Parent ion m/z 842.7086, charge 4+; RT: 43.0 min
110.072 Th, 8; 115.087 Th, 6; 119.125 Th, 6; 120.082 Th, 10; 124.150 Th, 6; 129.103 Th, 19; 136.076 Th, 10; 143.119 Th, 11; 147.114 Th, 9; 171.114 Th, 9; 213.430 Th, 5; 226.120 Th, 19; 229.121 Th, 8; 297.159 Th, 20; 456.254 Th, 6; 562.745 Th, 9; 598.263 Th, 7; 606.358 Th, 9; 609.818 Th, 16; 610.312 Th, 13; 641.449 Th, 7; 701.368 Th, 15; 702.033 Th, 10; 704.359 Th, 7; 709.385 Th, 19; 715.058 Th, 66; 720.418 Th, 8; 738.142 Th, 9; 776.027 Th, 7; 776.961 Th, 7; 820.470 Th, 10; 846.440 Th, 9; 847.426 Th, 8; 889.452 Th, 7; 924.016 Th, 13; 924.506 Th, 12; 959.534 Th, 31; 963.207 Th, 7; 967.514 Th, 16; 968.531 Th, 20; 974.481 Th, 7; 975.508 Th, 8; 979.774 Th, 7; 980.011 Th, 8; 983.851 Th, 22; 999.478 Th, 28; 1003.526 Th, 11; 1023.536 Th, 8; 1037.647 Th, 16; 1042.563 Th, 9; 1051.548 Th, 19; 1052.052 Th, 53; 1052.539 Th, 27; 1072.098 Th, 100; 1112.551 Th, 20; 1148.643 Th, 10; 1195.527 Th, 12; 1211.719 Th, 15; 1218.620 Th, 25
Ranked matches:
  AVGDILDEADLIPQAYMLEVSSPGLERPLKK (90%)
Calculated mass: 3366.7745 Da; Matched intensity: 48%; Bond coverage: 13 of 30; Neutral mass: 3366.805 Da
Labelled peaks: 129.103 = y1-H2O; 136.076 = imm Y; 143.119 = a2; 147.114 = y1; 171.114 = b2; 226.120 = internal PQ; 229.121 = internal DI; 297.159 = internal PQA; 456.254 = b5; 606.358 = y11^2+; 641.449 = y5; 715.058 = y19^3+; 720.418 = y13^2+; 776.961 = y14^2+; 924.016 = y16^2+; 959.534 = y17^2+; 999.478 = b10; 1037.647 = y9; 1072.098 = y19^2+; 1112.551 = b11; 1211.719 = y11

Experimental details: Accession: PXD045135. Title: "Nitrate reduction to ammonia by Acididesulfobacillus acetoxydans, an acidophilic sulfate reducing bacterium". The specimen is from Acididesulfobacillus acetoxydans. Sample conditions: strain: DSM 29876; material: cells; medium: anoxic basal medium with glycerol and yeast extract; time: mid-exponential phase; treatment: nitrate as electron acceptor (20 mM nitrate). Protease: trypsin. Acquired on Orbitrap Exploris 480 with HCD.